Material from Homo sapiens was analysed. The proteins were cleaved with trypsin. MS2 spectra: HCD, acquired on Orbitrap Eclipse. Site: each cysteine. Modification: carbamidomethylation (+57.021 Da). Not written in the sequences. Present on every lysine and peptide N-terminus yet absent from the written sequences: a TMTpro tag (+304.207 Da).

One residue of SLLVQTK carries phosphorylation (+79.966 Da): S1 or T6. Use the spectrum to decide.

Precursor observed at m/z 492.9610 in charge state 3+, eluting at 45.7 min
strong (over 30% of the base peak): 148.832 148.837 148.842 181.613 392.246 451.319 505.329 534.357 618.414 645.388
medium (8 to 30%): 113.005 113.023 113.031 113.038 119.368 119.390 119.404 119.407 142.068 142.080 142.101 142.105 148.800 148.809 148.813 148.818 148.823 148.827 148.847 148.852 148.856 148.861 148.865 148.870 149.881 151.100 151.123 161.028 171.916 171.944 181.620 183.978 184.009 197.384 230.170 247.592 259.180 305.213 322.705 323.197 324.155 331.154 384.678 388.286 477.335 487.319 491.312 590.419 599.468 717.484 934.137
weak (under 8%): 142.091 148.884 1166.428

SLLVQT[Phospho]K, with T6 as the site. The observation of b1 at 392.246, b2 at 505.329 and b3 at 618.414 is consistent with T6 and inconsistent with S1.

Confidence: very high
Peak annotations: y1 at 451.319, b1 at 392.246, b2 at 505.329, b3 at 618.414, b4 at 717.484, y2-H3PO4 at 534.357, b2-H2O at 487.319, a2 at 477.335, a3 at 590.419, tag ion at 305.213